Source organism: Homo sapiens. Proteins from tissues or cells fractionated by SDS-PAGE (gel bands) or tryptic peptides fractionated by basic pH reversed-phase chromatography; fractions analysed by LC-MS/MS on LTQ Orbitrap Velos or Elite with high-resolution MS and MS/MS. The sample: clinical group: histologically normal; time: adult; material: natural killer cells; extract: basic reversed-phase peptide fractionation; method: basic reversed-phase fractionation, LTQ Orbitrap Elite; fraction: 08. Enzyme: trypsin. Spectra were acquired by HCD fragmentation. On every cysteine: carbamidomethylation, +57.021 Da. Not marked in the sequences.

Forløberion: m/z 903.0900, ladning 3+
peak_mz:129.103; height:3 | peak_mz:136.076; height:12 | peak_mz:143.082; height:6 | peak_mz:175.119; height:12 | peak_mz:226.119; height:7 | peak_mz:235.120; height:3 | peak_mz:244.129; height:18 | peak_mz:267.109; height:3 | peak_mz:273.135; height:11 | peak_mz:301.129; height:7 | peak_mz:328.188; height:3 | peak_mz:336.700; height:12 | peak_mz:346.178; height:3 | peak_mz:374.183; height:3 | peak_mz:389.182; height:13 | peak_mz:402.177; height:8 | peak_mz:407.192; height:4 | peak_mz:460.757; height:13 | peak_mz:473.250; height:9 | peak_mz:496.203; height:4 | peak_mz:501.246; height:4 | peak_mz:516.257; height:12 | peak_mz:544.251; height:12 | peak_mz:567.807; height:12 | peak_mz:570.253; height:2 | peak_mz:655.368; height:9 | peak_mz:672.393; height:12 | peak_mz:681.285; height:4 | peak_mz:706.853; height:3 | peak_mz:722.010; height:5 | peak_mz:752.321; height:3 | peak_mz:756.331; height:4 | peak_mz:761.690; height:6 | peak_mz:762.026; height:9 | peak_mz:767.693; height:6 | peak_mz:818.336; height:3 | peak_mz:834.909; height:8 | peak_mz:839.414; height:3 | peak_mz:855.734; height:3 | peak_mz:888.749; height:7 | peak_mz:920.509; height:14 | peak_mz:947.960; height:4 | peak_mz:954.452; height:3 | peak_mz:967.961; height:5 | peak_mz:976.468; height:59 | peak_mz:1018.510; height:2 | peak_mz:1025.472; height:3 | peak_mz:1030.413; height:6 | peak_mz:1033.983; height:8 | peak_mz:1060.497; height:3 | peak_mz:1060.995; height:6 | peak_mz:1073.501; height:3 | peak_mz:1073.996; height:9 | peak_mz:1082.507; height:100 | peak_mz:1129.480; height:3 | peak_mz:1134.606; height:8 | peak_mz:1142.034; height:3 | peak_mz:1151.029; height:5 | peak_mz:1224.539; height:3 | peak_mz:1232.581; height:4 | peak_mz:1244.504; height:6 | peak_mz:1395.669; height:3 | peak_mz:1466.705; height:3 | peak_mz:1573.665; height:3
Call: [Carbamyl]-VTYHPDGPEGQAYDVDFTPPFRR - 0.99
Molecular formula: C122H171N33O38
Precursor error: +0.7 ppm
Matched intensity: 83%
Backbone bonds with an ion: 14 of 22
Protein match: Lysine--tRNA ligase (KARS1, Q15046)
Neutral mass: 2706.248 Da
Order not shown by the fragments: P8-E9, G10-Q11, Y13-D14, V15-D16, F17-T18, P19-R22
Interpreted peaks:
- imm(Y), 136.076
- b1, 143.082
- y1, 175.119
- b2-H2O, 226.119
- internal-HP, 235.120
- b2, 244.129
- internal-YH-CO, 273.135
- internal-YH, 301.129
- y5-NH3^2, 328.188
- y5^2, 336.700
- internal-FTP, 346.178
- b3-H2O, 389.182
- internal-TYH, 402.177
- b3, 407.192
- y7^2, 460.757
- internal-PDGPE, 496.203
- a4, 516.257
- b4, 544.251
- y9^2, 567.807
- y5-NH3, 655.368
- y5, 672.393
- y11^2, 706.853
- b6, 756.331
- y20^3, 767.693
- y14^2, 834.909
- y22^3, 855.734
- y7, 920.509
- y16^2, 947.960
- y17-NH3^2, 967.961
- y17^2, 976.468
- y8-NH3, 1018.510
- y18-NH3^2, 1025.472
- y18^2, 1033.983
- y19-H2O^2, 1073.501
- y19-NH3^2, 1073.996
- y19^2, 1082.507
- y9, 1134.606
- y20-H2O^2, 1142.034
- y20^2, 1151.029
- b11, 1224.539
- y11-NH3, 1395.669
- y12-NH3, 1466.705
- b14, 1573.665